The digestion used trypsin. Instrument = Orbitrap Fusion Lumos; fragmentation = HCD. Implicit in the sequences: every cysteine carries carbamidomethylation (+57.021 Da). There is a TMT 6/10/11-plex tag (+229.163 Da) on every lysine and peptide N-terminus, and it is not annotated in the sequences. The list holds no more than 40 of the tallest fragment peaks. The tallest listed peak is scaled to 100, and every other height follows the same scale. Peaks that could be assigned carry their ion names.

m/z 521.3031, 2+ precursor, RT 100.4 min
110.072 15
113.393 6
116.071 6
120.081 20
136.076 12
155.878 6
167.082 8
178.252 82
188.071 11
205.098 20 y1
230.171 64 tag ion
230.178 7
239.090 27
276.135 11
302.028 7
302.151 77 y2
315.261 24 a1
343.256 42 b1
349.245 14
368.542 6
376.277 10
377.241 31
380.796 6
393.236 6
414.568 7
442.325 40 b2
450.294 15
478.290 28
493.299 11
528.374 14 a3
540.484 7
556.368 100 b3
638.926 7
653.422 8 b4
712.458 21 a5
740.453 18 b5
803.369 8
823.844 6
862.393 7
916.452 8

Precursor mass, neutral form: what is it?
Computed: 1040.592 Da. Method: (m/z − 1.00728) × 2.

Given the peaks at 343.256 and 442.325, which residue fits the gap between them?
That is a gap of 99.069, so it matches valine (V) (residue mass 99.068).

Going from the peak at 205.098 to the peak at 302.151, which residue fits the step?
With a residue mass of 97.053, proline (P) matches the gap of 97.053.

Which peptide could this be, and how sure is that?
IVNPSPW (99%)